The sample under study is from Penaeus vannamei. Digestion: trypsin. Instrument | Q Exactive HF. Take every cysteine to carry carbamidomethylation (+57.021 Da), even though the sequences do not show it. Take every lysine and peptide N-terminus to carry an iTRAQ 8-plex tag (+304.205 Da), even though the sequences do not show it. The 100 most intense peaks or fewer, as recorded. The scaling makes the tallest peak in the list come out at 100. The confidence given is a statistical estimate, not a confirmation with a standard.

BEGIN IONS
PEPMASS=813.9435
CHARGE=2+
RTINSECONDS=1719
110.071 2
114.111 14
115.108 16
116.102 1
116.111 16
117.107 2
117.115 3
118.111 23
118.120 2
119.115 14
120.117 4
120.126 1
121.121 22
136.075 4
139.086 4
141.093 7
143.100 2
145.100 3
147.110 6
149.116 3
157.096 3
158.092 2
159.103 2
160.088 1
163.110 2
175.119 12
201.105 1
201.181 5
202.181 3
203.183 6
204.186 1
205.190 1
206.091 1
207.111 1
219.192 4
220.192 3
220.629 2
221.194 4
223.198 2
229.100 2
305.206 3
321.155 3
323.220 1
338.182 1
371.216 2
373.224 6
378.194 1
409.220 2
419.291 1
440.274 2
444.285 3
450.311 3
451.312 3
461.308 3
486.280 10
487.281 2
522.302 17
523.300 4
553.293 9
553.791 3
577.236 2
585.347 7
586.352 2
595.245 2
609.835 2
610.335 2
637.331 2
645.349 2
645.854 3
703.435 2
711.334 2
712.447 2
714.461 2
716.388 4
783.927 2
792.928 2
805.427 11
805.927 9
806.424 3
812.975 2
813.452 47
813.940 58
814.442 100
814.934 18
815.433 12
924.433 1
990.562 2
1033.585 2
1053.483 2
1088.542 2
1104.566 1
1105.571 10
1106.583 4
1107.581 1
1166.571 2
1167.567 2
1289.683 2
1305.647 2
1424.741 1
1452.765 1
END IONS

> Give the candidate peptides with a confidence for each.
RIEASEDIAYR (very strong, 99%)

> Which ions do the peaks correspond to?
175.119 y_1
338.182 y_2
409.220 y_3
522.302 y_4
637.331 y_5
924.433 y_8
1053.483 y_9
1166.571 y_10
461.308 b_1
703.435 b_3
990.562 b_6
1105.571 b_7
553.293 b_7 2+
609.835 b_8 2+
1289.683 b_9
645.349 b_9 2+
1452.765 b_10
158.092 y_1-NH3
321.155 y_2-NH3
1088.542 b_7-NH3
805.427 precursor-NH3 2+
813.940 precursor 2+
136.075 immonium Y
114.111 reporter
115.108 reporter
116.102 reporter
116.111 reporter
117.107 reporter
117.115 reporter
118.111 reporter
118.120 reporter
119.115 reporter
120.117 reporter
121.121 reporter
553.791 b_7 2+ 13C
610.335 b_8 2+ 13C
645.854 b_9 2+ 13C
805.927 precursor-NH3 2+ 13C
806.424 precursor-NH3 2+ 13C2
814.442 precursor 2+ 13C
1106.583 b_7 13C
1107.581 b_7 13C2
1167.567 y_10 13C

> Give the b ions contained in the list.
b1, b3, b6, b7, b8, b9 and b10.

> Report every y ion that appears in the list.
y1, y2, y3, y4, y5, y8, y9 and y10.

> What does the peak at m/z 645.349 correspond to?
m/z 645.349: b_9 2+, the first 9 residues (RIEASEDIA), charge 2+.